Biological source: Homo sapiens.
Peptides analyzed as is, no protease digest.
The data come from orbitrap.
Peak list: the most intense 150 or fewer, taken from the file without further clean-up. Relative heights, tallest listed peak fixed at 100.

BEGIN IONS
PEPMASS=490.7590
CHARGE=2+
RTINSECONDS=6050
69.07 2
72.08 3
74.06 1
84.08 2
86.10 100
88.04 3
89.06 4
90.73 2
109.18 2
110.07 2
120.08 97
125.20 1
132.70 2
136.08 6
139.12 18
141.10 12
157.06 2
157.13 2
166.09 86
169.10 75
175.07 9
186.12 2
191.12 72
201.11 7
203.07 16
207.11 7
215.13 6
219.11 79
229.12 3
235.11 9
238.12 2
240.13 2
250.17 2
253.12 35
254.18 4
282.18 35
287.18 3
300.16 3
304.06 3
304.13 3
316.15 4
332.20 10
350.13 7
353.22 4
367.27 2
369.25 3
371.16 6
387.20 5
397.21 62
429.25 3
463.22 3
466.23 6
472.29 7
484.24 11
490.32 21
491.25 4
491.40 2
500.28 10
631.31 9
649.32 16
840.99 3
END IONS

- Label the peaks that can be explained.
  86.10 [immonium L/I], 88.04 [immonium D], 120.08 [immonium F], 141.10 [int PA-CO], 166.09 [y1], 169.10 [int PA], 175.07 [int DS-CO], 191.12 [a2], 203.07 [int DS], 219.11 [b2], 229.12 [int ID], 235.11 [y2-H2O], 253.12 [y2], 282.18 [int IPA], 300.16 [int AID], 316.15 [int IDS], 332.20 [b3], 350.13 [y3-H2O], 397.21 [int PAID], 429.25 [b4], 463.22 [y4-H2O], 472.29 [a5], 484.24 [int PAIDS], 500.28 [b5], 631.31 [y6-H2O], 649.32 [y6]

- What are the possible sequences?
  AFIPAIDSF
Reliability: near certain, 99%

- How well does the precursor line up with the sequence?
  The calculated m/z is 490.7580, so the error is +2.0 ppm.

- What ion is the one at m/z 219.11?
  For m/z 219.11, the assignment is b2: the first 2 residues (AF), charge 1+.

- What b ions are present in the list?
  b2, b3, b4 and b5.